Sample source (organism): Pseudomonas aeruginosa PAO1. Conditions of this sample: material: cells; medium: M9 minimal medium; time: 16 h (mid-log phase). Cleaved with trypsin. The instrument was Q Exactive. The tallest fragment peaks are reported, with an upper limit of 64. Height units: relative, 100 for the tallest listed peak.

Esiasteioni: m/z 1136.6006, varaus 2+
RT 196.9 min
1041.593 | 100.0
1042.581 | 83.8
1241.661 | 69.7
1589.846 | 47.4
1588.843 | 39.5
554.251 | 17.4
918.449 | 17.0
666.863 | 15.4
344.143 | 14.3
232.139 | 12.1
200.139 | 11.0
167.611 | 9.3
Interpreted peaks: y2 = 232.139, y12 = 1241.661, y15 = 1588.843, b8 = 918.449, a2 = 200.139, int LDD = 344.143, y15 13C = 1589.846
Matches:
  QVLDDISFIAEPGQMIALVGR 0.90
Modified residues: none | Formula: C101H166N26O31S | Calculated monoisotopic mass: 2271.1933 Da | Mass error: -2.9 ppm | Explained intensity: 48% | Backbone bonds with an ion: 4 of 20 | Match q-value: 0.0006 | Protein: ATP-dependent lipid A-core flippase (msbA, Q9HUG8) | Organism: Pseudomonas aeruginosa | Order taken from the database: Q1-I6, S7-F8, A10-V19, G20-R21